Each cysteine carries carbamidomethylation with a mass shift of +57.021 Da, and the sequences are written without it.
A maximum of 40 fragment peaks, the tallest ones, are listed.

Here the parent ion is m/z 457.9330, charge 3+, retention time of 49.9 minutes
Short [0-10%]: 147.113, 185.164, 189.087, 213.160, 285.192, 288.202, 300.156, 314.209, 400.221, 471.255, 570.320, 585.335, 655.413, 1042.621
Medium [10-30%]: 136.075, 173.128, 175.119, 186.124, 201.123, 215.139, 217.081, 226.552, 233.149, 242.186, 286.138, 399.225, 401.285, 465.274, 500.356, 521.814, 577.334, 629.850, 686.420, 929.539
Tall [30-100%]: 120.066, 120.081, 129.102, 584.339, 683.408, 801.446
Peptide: LSELKDGEVLIR
Reliability: confident, 99%
Mods: none
Molecular formula: C60H106N16O20
Monoisotopic mass: 1370.7769 Da
Intensity explained: 37%
Bonds covered: 10 of 11
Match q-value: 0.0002
Protein match: GGDEF domain-containing protein (CBS1_02110, A0ABX5QQD4)
Stretches of unproven order: G7-E8
Interpreted peaks: 173.128 a(2) | 175.119 y(1) | 201.123 b(2) | 286.138 int GEV | 288.202 y(2) | 399.225 int GEVL | 401.285 y(3) | 465.274 y(8)^2 | 500.356 y(4) | 521.814 y(9)^2 | 577.334 y(10)-18^2 | 629.850 y(11)^2 | 686.420 y(6) | 801.446 y(7) | 929.539 y(8) | 1042.621 y(9)

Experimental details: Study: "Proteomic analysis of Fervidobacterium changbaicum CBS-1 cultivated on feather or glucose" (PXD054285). The sample was sourced from Fervidobacterium changbaicum. Conditions of this sample: strain: CBS-1; genome: CP026721. Protease for the digest: trypsin. Instrument = Orbitrap Exploris 480.